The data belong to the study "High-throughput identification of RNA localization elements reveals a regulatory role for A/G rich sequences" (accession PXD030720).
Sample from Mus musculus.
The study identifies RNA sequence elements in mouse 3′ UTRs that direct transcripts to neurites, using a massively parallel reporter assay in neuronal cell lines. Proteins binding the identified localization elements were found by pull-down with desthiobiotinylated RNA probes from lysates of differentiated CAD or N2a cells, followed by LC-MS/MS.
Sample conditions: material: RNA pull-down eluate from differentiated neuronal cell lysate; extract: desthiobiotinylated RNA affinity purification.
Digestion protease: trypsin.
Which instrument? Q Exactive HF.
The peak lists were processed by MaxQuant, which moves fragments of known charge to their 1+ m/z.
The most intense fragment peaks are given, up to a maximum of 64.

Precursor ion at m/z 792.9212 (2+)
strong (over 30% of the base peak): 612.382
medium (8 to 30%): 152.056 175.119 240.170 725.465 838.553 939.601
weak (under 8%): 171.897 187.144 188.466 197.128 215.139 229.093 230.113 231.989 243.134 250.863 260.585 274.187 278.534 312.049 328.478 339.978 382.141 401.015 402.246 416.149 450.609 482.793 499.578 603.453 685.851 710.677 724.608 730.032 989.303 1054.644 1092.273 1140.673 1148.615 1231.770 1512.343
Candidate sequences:
#1 TDNNSNTLLPLQVR [99%]
Mods: none
Intensity explained: 61%
Source protein: Cytoplasmic polyadenylation element-binding protein 2 (Cpeb2, Q812E0)
Position in protein: 132-145
Precursor neutral mass: 1583.828 Da
Peak annotations: y5 (612.382), y7 (838.553), y6 (725.465), y8 (939.601), y1 (175.119), int TL-H2O (197.128), int TL (215.139), y10 (1140.673), y2 (274.187), y3 (402.246), int NN (229.093), int TL-CO (187.144)